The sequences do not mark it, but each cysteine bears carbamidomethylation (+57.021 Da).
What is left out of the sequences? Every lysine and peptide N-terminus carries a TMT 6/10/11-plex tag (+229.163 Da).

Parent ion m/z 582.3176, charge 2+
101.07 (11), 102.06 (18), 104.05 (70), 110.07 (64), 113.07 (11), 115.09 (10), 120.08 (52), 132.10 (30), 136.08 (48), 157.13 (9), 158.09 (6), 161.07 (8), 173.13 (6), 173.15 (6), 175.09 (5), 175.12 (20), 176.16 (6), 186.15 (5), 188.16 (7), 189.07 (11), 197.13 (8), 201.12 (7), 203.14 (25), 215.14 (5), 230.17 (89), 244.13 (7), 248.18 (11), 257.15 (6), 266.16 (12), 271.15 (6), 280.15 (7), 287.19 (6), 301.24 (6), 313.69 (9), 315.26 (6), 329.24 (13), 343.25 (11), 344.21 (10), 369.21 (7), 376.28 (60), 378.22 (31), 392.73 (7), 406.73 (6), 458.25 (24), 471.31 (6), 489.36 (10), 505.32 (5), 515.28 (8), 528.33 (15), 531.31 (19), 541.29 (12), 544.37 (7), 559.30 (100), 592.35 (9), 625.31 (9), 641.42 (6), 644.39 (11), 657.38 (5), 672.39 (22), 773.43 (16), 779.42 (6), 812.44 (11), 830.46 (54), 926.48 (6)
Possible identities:
1. GGNTLTGMAL - 0.99
Mods: only the fixed ones | Calculated monoisotopic mass: 1162.6219 Da | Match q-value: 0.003
Ions assigned: 104.05 is Imm-M, 132.10 is y1, 203.14 is y2, 230.17 is cleaved tag, 287.19 is b1, 344.21 is b2, 458.25 is b3, 531.31 is a4, 541.29 is b4-H2O, 559.30 is b4, 644.39 is a5, 672.39 is b5, 773.43 is b6, 812.44 is b7-H2O, 830.46 is b7

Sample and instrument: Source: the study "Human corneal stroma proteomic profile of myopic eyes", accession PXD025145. Source organism: Homo sapiens. Sample conditions: run type: fraction series; material: corneal stroma tissue (surgical lenticule); clinical group: myopia; tmt channels: low myopia (3 pools) and high myopia (3 pools); fraction: fraction 8. Peptides were generated by digestion with trypsin. Instrument = Q Exactive; fragmentation = HCD.